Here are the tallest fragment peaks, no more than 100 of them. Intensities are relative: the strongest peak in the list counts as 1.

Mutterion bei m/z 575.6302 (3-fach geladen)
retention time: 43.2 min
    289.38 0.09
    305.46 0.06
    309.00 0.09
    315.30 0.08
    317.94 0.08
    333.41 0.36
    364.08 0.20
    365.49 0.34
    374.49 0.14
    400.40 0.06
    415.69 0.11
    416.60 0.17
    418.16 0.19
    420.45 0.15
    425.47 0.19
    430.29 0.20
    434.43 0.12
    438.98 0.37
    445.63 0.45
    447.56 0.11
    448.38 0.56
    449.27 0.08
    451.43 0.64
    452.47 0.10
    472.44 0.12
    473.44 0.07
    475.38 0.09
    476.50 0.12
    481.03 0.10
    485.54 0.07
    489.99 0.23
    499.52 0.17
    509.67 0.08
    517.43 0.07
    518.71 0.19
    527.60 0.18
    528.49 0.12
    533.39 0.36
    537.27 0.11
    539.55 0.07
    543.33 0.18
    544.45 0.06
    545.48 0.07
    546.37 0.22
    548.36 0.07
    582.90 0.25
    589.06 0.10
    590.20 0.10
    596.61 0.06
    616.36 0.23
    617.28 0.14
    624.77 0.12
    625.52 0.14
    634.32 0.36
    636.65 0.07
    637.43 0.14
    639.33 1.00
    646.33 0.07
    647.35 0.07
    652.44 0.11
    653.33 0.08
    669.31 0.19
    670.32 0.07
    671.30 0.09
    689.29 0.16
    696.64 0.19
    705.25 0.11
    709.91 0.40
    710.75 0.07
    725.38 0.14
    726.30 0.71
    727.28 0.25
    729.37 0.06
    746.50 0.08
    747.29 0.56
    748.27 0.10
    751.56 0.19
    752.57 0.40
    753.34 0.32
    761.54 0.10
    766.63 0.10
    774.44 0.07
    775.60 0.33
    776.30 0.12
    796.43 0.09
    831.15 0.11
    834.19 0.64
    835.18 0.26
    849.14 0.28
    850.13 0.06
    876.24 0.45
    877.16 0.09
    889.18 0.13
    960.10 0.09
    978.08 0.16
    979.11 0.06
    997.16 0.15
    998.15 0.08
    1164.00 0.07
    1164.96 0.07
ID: [iTRAQ8plex]-EVTIEC[Carbamidomethyl]QIDGTR (high)
Modifications: an iTRAQ 8-plex tag on the N-terminus and carbamidomethylation on C6; Elemental formula: C64[13C]7H121N20[15N]O26S; Calculated mass: 1723.8718 Da; Precursor mass error: -1.7 ppm; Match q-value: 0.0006; Protein match: Sodium/potassium-transporting ATPase subunit beta-3 (Atp1b3, Q63377); Position in protein: 245-256; Residues the ladder does not order: none
Marked peaks: 333.41 is y3, 425.47 is y7++, 448.38 is y4, 449.27 is y4 M+1, 489.99 is y8++, 518.71 is b6++, 533.39 is b2, 546.37 is y9++, 582.90 is b7++, 596.61 is y10++, 616.36 is b3-H2O, 634.32 is b3, 639.33 is b8++, 646.33 is y11++, 689.29 is y6, 725.38 is b10++, 729.37 is b4-H2O, 747.29 is b4, 748.27 is b4 M+1, 775.60 is b11++, 876.24 is b5, 877.16 is b5 M+1

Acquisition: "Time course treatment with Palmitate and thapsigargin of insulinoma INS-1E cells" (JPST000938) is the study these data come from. Origin (species): Rattus rattus. Sample details: material: INS-1E insulinoma cells; strain: INS-1E. The digest was prepared with trypsin. Fragmentation by CID; spectra measured on LTQ Orbitrap Velos. Fragments were measured at unit resolution, so match them within 0.5 m/z.